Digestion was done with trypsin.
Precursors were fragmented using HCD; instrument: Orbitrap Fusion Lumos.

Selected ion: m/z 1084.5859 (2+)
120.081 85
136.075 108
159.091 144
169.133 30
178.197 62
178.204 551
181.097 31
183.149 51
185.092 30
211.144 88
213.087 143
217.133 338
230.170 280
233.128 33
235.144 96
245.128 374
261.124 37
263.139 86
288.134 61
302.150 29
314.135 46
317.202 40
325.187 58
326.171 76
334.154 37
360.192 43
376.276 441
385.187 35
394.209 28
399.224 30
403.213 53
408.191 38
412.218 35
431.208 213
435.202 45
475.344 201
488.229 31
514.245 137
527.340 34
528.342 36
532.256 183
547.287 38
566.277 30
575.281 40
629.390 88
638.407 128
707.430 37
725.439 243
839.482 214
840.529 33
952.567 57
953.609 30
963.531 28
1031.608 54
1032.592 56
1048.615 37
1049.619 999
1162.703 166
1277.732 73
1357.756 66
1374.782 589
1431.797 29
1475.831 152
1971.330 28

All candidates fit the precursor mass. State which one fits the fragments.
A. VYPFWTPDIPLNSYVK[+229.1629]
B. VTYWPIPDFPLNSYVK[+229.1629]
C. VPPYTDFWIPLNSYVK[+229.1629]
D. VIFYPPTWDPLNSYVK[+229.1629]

Answer: A, VYPFWTPDIPLNSYVK[+229.1629]. Count the b and y ions that match: 13 for A, 7 for B, 8 for C and 7 for D.

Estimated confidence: near certain, 99%
Peaks accounted for: immonium F = 120.081; immonium Y = 136.075; immonium W = 159.091; internal IP-CO = 183.149; internal PD-CO = 185.092; internal IP = 211.144; internal PD = 213.087; tag ion = 230.170; internal YP-CO = 233.128; a2 = 235.144; b2-H2O = 245.128; internal YP = 261.124; b2 = 263.139; internal WT = 288.134; internal TPD = 314.135; internal PLN = 325.187; internal PDI = 326.171; internal FW = 334.154; b3 = 360.192; y1 = 376.276; internal WTP = 385.187; internal YPF = 408.191; internal PLNS = 412.218; internal PFW = 431.208; internal FWT = 435.202; y2 = 475.344; internal PFWT = 532.256; internal PLNSY = 575.281; y3 = 638.407; y4-H2O = 707.430; y4 = 725.439; y5 = 839.482; y6 = 952.567; y7-H2O = 1031.608; y7-NH3 = 1032.592; y7 = 1049.619; y8 = 1162.703; y9 = 1277.732; y10-NH3 = 1357.756; y10 = 1374.782; y11 = 1475.831